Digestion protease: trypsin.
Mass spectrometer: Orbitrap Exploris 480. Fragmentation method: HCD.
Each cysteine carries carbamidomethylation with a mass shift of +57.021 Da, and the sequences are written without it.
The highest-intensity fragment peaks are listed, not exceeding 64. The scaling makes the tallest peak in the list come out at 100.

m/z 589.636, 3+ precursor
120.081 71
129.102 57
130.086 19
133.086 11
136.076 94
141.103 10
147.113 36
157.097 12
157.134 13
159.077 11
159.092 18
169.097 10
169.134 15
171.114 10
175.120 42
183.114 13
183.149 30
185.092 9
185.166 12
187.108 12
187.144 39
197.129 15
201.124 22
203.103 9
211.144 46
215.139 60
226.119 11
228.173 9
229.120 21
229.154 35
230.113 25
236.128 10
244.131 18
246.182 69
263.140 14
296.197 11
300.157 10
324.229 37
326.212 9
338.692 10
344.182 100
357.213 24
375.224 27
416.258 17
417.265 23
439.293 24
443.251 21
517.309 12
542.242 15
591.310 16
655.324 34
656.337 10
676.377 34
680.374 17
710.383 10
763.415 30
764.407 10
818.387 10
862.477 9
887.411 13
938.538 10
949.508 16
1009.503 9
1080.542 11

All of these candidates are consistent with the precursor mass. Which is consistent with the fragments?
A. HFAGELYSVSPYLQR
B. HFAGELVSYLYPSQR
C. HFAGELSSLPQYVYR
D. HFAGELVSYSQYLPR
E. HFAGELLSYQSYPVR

Candidate A, HFAGELYSVSPYLQR.

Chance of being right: 99%
Annotated peaks: 120.08 -> imm(F), 136.08 -> imm(Y), 175.12 -> y1, 300.16 -> GEL internal, 338.69 -> y5++, 416.26 -> y3, 542.24 -> b5, 655.32 -> b6, 676.38 -> y5, 763.42 -> y6, 818.39 -> b7, 862.48 -> y7, 887.41 -> b8-H2O, 949.51 -> y8